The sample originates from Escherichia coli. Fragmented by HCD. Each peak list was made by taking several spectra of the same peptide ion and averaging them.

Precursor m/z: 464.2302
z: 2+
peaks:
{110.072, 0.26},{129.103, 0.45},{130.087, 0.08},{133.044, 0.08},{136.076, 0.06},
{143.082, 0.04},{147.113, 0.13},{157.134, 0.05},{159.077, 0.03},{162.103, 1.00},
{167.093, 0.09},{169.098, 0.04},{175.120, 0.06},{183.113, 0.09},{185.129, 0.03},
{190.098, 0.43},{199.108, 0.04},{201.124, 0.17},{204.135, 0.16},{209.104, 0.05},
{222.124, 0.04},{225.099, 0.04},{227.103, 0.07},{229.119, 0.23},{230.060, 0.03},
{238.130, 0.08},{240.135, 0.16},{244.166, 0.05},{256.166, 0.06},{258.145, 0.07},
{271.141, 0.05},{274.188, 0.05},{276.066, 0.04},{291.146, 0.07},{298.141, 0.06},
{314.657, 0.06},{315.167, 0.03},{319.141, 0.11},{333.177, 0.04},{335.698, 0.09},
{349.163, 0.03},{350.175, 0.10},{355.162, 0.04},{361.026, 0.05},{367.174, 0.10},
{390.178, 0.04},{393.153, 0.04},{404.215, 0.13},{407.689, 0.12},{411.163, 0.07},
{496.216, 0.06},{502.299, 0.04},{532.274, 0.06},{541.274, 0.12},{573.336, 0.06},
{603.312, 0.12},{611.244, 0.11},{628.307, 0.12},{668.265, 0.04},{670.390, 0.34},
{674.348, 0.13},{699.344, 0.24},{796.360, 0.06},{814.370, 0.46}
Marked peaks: 147.113 -> y(1) +K, 204.135 -> y(2) +G, 333.177 -> y(3) +E, 404.215 -> y(4) +A, 541.274 -> y(5) +H, 271.141 -> y(5)(2+), 628.307 -> y(6) +S, 314.657 -> y(6)(2+), 699.344 -> y(7) +A, 350.175 -> y(7)(2+), 814.370 -> y(8) +D, 407.689 -> y(8)(2+), 229.119 -> b(2) +ID, 129.103 -> y(1)-H2O, 130.087 -> y(1)-NH3, 315.167 -> y(3)-H2O, 796.360 -> y(8)-H2O, 201.124 -> a(2), 367.174 -> int(ASHA), 411.163 -> int(DASH), 110.072 -> imm(H)
Best match: IDASHAEGK 0.99
Chemical formula: C38H62N12O15
Calculated monoisotopic mass: 926.4458 Da
Backbone bonds with an ion: 8 of 8
Protein: Phosphoenolpyruvate-protein phosphotransferase (ptsI, P08839)